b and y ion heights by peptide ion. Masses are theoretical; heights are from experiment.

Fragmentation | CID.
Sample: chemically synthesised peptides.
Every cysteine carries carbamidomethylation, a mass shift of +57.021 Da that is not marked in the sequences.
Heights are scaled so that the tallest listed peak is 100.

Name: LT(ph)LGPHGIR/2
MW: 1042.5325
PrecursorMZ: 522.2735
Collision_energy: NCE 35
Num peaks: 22
175.119 16 y1
241.645 4 y4^2+
288.203 10 y2
290.172 3 y5^2+
295.105 19 b2
318.682 7 y6^2+
345.224 29 y3
350.165 3 b6^2+
375.224 100 y7^2+
378.676 6 b7^2+
408.189 12 b3
435.218 16 b8^2+
465.211 70 b4
465.731 41 y8^2+
482.283 25 y4
562.264 3 b5
579.336 18 y5
636.358 55 y6
699.323 17 b6
749.442 40 y7
756.344 2 b7
869.428 16 b8

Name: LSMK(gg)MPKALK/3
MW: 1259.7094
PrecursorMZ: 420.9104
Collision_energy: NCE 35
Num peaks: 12
201.123 9 b2
278.694 1 y5^2+
332.164 1 b3
344.215 3 y6^2+
401.701 25 b6^2+
465.749 14 b7^2+
501.267 2 b8^2+
530.804 83 y8^2+
556.382 7 y5
557.809 8 b9^2+
574.302 100 b4
687.422 2 y6

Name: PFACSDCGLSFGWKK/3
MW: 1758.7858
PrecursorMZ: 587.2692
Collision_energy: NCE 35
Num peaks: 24
245.128 7 b2
275.208 1 y2
316.166 3 b3
333.192 2 y5^2+
376.708 4 y6^2+
433.250 1 y7^2+
461.287 3 y3
476.196 4 b4
518.309 8 y4
541.776 14 y9^2+
563.228 1 b5
599.290 2 y10^2+
642.806 4 y11^2+
665.377 10 y5
678.255 9 b6
722.821 18 y12^2+
752.409 23 y6
758.340 100 y13^2+
831.874 39 y14^2+
865.493 2 y7
895.307 8 b8
922.515 3 y8
1008.391 2 b9
1082.545 3 y9

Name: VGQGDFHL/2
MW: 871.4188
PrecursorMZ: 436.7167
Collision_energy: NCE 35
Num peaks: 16
132.102 2 y1
157.097 13 b2
269.161 6 y2
285.156 27 b3
342.177 4 b4
358.672 100 y6^2+
371.169 13 b7^2+
387.182 8 y7^2+
416.229 34 y3
457.204 19 b5
531.256 10 y4
588.278 88 y5
604.273 1 b6
716.336 17 y6
741.331 6 b7
773.358 42 y7